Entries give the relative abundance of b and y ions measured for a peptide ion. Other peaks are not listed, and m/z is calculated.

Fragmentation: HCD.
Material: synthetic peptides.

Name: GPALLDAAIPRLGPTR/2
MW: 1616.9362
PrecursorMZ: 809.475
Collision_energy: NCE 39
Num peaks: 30
155.081 500 b2
175.119 350 y1
226.119 999 b3
339.203 220 b4
373.219 30 y3
430.241 100 y4
452.287 40 b5
455.285 30 y8²⁺
490.804 40 y9²⁺
526.322 839 y10²⁺
543.325 120 y5
567.314 30 b6
583.836 30 y11²⁺
623.369 30 b13²⁺
638.351 30 b7
640.378 130 y12²⁺
696.920 60 y13²⁺
709.388 40 b8
732.438 30 y14²⁺
780.965 20 y15²⁺
796.479 100 y7
909.563 20 y8
980.600 30 y9
1051.637 70 y10
1075.626 20 b11
1166.664 60 y11
1245.731 20 b13
1279.748 40 y12
1443.832 10 b15
1463.869 20 y14

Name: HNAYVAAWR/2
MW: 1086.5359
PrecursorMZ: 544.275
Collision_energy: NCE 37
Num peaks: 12
175.119 330 y1
252.109 579 b2
323.146 110 b3
361.198 40 y2
432.235 70 y3
503.272 170 y4
602.341 240 y5
656.315 30 b6
727.352 30 b7
765.404 340 y6
836.441 729 y7
950.484 999 y8

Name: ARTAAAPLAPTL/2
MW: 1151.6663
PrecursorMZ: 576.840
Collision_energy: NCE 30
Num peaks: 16
132.102 30 y1
233.150 100 y2
320.182 120 b7²⁺
330.202 679 y3
376.724 40 b8²⁺
401.239 60 y4
412.243 50 b9²⁺
471.267 20 b5
514.324 20 y5
542.305 130 b6
611.376 40 y6
752.441 170 b8
753.451 50 y8
823.478 999 b9
824.488 310 y9
1021.579 10 b11

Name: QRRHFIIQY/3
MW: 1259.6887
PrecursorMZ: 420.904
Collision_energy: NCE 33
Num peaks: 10
182.081 519 y1
285.167 10 b2
289.667 140 b4²⁺
363.201 559 b5²⁺
419.743 999 b6²⁺
441.268 60 b3
476.285 470 b7²⁺
540.315 180 b8²⁺
725.395 20 b5
838.479 30 b6

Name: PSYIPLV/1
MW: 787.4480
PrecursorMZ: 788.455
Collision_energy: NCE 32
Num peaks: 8
185.092 140 b2
231.170 50 y2
328.223 430 y3
348.155 999 b3
441.307 40 y4
461.239 220 b4
558.292 70 b5
671.376 30 b6

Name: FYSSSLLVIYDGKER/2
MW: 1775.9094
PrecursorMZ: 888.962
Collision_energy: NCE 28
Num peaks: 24
175.119 50 y1
304.162 30 y2
311.139 190 b2
398.171 90 b3
489.278 260 y4
572.235 30 b5
603.348 30 y10²⁺
604.305 120 y5
646.864 30 y11²⁺
685.319 90 b6
690.380 90 y12²⁺
733.896 300 y13²⁺
767.368 470 y6
798.403 130 b7
815.428 80 y14²⁺
880.452 999 y7
897.472 80 b8
979.521 769 y8
1010.556 50 b9
1092.605 569 y9
1205.689 190 y10
1292.721 140 y11
1379.753 90 y12
1466.785 190 y13

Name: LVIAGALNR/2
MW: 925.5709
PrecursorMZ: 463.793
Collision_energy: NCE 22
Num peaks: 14
213.160 649 b2
289.162 30 y2
326.244 180 b3
357.716 390 y7²⁺
397.281 90 b4
402.246 50 y3
407.251 20 y8²⁺
454.302 10 b5
473.283 50 y4
525.340 20 b6
530.305 549 y5
601.342 569 y6
714.426 999 y7
813.494 40 y8